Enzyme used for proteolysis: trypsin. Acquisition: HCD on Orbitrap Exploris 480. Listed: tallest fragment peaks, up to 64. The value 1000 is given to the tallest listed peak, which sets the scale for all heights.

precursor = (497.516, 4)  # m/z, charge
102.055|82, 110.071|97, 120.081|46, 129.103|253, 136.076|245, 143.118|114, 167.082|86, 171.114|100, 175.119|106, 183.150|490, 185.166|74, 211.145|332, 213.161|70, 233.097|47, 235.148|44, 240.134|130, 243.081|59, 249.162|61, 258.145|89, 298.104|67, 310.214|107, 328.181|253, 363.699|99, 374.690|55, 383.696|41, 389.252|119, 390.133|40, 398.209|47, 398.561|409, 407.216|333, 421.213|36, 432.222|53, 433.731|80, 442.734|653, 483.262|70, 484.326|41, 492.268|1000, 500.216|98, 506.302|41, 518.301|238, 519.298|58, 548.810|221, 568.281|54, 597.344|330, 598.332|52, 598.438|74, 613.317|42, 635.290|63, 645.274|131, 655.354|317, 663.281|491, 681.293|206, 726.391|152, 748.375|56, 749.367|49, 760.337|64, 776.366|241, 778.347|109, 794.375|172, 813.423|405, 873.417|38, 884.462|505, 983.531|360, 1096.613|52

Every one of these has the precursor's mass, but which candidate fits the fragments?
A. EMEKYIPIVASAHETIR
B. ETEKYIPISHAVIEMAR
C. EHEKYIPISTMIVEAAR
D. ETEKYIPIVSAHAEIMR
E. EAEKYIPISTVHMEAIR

A
Series b and y, matched ions: 18 for A, 1 for B, 1 for C, 1 for D and 1 for E.

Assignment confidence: 0.99
Matched peaks:
492.268 → y9 2+
442.734 → y8 2+
884.462 → y8
663.281 → b5-H2O
183.150 → internal-IP-CO
398.561 → y11 3+
813.423 → y7
983.531 → y9
407.216 → y7 2+
211.145 → internal-IP
655.354 → y5
328.181 → y5 2+
136.076 → immonium Y
776.366 → b6-H2O
548.810 → y10 2+
681.293 → b5
794.375 → b6
726.391 → y6
240.134 → internal-EK-H2O
389.252 → y3
143.118 → internal-VA-CO
310.214 → internal-PIV
175.119 → y1
171.114 → internal-VA
363.699 → y6 2+
500.216 → b4-H2O
110.071 → immonium H
258.145 → internal-EK
102.055 → a1
433.731 → y8-H2O 2+
185.166 → internal-IV-CO
483.262 → y9-H2O 2+
213.161 → internal-IV
243.081 → b2-H2O
1096.613 → y10
398.209 → y7-H2O 2+
233.097 → a2
390.133 → b3
873.417 → b7-H2O
421.213 → internal-EKY